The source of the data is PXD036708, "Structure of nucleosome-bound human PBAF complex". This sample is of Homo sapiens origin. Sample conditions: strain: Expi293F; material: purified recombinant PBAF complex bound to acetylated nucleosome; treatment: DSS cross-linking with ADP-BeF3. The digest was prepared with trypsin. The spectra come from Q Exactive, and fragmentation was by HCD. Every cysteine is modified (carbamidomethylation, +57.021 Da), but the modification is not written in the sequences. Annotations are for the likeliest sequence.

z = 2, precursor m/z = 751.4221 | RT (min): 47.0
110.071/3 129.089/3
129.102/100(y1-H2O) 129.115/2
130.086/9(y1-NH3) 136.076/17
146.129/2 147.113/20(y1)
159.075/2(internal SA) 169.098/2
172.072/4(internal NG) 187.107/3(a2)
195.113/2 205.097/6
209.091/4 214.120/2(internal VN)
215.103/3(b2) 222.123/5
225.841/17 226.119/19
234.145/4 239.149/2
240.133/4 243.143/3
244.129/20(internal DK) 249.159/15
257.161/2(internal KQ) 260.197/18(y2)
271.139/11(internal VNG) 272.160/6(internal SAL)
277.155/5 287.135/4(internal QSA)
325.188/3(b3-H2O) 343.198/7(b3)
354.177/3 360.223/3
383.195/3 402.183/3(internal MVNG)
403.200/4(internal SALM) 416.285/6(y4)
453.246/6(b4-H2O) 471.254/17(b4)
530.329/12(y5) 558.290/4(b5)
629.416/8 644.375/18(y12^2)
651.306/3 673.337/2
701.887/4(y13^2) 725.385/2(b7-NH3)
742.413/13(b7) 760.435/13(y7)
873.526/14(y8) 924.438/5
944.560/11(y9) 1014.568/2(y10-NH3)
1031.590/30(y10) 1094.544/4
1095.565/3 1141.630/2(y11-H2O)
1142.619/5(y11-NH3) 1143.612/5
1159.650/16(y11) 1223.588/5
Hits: {"VDKQSALMVNGVLK": 0.99}
Calculated monoisotopic mass: 1500.8334 Da
Taxon: Homo sapiens
Order not fixed by the main ion series: M8-V9, G11-V12